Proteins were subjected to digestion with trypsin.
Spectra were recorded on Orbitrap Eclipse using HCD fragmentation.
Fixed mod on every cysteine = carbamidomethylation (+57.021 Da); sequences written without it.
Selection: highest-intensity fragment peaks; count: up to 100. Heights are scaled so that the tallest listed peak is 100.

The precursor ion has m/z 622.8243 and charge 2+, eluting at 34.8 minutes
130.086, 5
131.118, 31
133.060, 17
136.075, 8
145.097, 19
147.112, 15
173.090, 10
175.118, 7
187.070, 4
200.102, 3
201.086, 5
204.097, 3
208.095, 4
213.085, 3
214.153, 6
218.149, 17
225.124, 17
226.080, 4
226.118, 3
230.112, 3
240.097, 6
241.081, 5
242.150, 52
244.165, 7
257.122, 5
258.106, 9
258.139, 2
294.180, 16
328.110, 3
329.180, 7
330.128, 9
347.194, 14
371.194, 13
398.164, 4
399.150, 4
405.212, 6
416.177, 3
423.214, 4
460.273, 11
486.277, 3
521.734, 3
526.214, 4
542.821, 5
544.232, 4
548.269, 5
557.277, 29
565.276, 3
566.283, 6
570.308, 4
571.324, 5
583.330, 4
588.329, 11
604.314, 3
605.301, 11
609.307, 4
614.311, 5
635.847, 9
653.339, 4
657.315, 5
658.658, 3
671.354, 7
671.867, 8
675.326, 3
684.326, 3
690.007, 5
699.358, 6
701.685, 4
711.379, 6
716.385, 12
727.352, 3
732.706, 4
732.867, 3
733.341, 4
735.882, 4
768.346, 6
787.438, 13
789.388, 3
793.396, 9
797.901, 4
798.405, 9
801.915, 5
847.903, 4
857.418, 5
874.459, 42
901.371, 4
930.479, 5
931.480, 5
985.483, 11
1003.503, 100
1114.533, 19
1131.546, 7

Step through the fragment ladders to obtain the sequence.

The neutral mass is 1243.634 Da for the 2+ precursor at m/z 622.8243.

y ions in order from the C-terminus, measured from water plus a proton (19.018):
y1 147.112: +128.094 = K
y2 218.149: +71.037 = A
y3 347.194: +129.045 = E
y4 460.273: +113.079 = L/I
y5 588.329: +128.056 = Q
y6 716.385: +128.056 = Q
y7 787.438: +71.053 = A
y8 874.459: +87.021 = S
y9 1003.503: +129.044 = E
y10 1131.546: +128.043 = Q
Going from the last y ion to the whole peptide (MH+): 113.10 = L/I

b-ion ladder, read starting at the N-terminus, from a single proton (1.007):
b2 242.150: +241.143 = a gap, perhaps L/I + Q
b3 371.194: +129.044 = E
b? 657.315: +286.121 = a gap of unknown composition

Peptide matched to the spectrum: IQESAQQIEAK, computed mass 1243.641 Da. The masses do not tell L from I, so that choice is not read from the ladders.

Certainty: 99%
Annotation: 130.086 y1-NH3, 147.112 y1, 173.090 internal EA-CO, 200.102 internal AQ, 201.086 internal EA, 214.153 a2, 218.149 y2, 225.124 b2-NH3, 230.112 internal QE-CO, 240.097 internal QE-H2O, 242.150 b2, 257.122 internal QQ, 258.106 internal QE, 329.180 y3-H2O, 347.194 y3, 371.194 b3, 416.177 internal QESA, 460.273 y4, 557.277 y10-H2O++, 566.283 y10++, 588.329 y5, 614.311 precursor-NH3++, 657.315 b6, 699.358 y6-NH3, 716.385 y6, 768.346 b7-NH3, 787.438 y7, 874.459 y8, 985.483 y9-H2O, 1003.503 y9, 1114.533 y10-NH3, 1131.546 y10